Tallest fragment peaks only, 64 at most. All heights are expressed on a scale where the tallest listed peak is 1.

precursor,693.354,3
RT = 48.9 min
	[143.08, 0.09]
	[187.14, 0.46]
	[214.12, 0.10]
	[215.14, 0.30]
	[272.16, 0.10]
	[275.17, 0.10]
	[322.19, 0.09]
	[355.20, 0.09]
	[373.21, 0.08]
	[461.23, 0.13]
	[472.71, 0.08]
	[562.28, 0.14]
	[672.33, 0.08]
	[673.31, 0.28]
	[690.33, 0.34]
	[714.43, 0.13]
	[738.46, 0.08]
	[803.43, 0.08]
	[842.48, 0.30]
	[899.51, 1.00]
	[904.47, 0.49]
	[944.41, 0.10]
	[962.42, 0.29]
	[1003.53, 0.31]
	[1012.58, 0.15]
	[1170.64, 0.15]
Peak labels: 904.47: y9; 187.14: internal TL-CO; 690.33: y7; 1003.53: y10; 215.14: internal TL; 962.42: b10; 673.31: y7-NH3; 562.28: y6; 461.23: y5; 944.41: b10-H2O; 214.12: b3; 275.17: y3; 143.08: b2; 672.33: y7-H2O; 803.43: y8
Best candidate: AAATDM(ox)LGNTLVTIQTGEAGK 99%
Chemical formula: C86H148N24O33S | Monoisotopic mass: 2077.0361 Da

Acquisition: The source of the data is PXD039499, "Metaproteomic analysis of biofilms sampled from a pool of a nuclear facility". Experimental condition: organism: biofilm bacterial community (Sphingomonas, Caulobacter, Acidovorax); material: biofilm scraped from pool wall; setting: storage pool for radioactive materials in a nuclear facility. Cleaved with trypsin. Spectrometer: Q Exactive HF.